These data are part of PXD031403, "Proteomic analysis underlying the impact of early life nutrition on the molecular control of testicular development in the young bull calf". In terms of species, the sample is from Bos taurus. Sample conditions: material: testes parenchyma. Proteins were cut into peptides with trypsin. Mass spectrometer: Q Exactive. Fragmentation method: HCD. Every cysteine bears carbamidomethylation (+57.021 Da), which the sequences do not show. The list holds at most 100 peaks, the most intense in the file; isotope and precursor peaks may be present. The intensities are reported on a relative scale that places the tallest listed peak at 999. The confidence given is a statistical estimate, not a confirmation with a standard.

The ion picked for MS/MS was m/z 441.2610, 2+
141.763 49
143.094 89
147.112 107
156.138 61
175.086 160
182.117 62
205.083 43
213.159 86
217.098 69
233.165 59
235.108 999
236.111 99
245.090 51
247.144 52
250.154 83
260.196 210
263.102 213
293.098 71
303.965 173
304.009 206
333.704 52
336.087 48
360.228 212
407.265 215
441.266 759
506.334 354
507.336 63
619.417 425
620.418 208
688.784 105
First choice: DFIVFLK
Probability correct: 99%
Modifications: none
Formula: C45H68N8O10
Theoretical neutral mass: 880.5058 Da
Mass error: +1.8 ppm
Explained intensity: 61%
Measured neutral mass: 880.507 Da
Identified fragments:
147.11	y_1 +K
260.20	y_2 +L
407.27	y_3 +F
506.33	y_4 +V
619.42	y_5 +I
263.10	b_2 +DF
245.09	b_2-H2O
235.11	a_2
213.16	internal IV
247.14	internal VF
360.23	internal FIV
236.11	a_2 isotope
507.34	y_4 isotope
620.42	y_5 isotope